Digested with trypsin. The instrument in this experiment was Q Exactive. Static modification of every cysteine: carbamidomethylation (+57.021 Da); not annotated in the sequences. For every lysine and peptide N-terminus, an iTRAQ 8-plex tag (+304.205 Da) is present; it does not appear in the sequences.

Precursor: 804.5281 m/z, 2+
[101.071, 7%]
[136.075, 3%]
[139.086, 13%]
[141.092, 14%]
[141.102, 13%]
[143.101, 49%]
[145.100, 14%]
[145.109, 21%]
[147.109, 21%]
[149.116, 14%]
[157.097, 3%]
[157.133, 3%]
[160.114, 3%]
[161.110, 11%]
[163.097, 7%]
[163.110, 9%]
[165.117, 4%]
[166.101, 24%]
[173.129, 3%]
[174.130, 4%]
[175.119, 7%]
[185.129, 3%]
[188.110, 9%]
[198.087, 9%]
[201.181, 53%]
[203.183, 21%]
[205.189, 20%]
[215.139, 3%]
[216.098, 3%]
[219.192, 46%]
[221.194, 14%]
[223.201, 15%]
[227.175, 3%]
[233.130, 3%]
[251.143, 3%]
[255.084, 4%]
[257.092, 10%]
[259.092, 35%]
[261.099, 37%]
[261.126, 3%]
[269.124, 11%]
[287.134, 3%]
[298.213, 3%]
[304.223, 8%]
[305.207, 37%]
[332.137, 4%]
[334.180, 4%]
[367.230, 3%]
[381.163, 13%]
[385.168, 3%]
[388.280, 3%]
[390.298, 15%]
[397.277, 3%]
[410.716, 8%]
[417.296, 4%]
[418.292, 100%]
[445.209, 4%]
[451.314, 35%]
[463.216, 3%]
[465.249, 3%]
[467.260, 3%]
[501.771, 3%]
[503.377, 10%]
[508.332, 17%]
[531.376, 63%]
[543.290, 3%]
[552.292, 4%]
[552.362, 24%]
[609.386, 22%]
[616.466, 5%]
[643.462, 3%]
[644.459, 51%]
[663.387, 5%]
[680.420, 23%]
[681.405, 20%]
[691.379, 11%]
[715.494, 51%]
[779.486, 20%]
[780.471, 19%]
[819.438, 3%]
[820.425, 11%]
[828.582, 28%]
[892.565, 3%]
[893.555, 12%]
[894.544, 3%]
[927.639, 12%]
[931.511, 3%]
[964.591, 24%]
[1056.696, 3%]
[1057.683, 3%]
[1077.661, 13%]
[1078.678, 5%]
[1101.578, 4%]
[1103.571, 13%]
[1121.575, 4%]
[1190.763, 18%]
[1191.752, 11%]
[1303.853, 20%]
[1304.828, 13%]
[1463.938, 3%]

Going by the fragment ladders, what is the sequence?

The uncharged mass of the precursor at m/z 804.5281 (2+) is 1607.042 Da.

y ladder, read from the C-terminal end, beginning with water plus a proton (19.018):
y1 451.314: +432.296 = K(+304.21)
y2 552.362: +101.048 = T
y3 681.405: +129.043 = E
y4 780.471: +99.066 = V
y5 893.555: +113.084 = L/I
y6 964.591: +71.036 = A
y7 1077.661: +113.070 = L/I
y8 1190.763: +113.102 = L/I
Intact peptide (MH+) less the final y ion: 417.29 = L/I with the terminal +304.21

b series, read from the N-terminus, beginning at a proton (1.007):
b1 418.292: +417.285 = L/I with the terminal +304.21
b2 531.376: +113.084 = L/I
b3 644.459: +113.083 = L/I
b4 715.494: +71.035 = A
b5 828.582: +113.088 = L/I
b6 927.639: +99.057 = V
b7 1056.696: +129.057 = E
Taking water and the last b ion from MH+ leaves 533.34 = a gap (could be K(+304.21) + T, in either order)

It matches LLLALVETK, which is 1607.048 Da by calculation. Telling L from I takes more than these masses.

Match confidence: 0.99
Peak labels: 298.213 [int. LLA]; 305.207 [whole tag]; 390.298 [a1]; 397.277 [int. LALV]; 418.292 [b1]; 451.314 [y1]; 503.377 [a2]; 531.376 [b2]; 552.362 [y2]; 616.466 [a3]; 644.459 [b3]; 663.387 [y3-H2O]; 681.405 [y3]; 715.494 [b4]; 780.471 [y4]; 828.582 [b5]; 893.555 [y5]; 927.639 [b6]; 964.591 [y6]; 1056.696 [b7]; 1077.661 [y7]; 1190.763 [y8]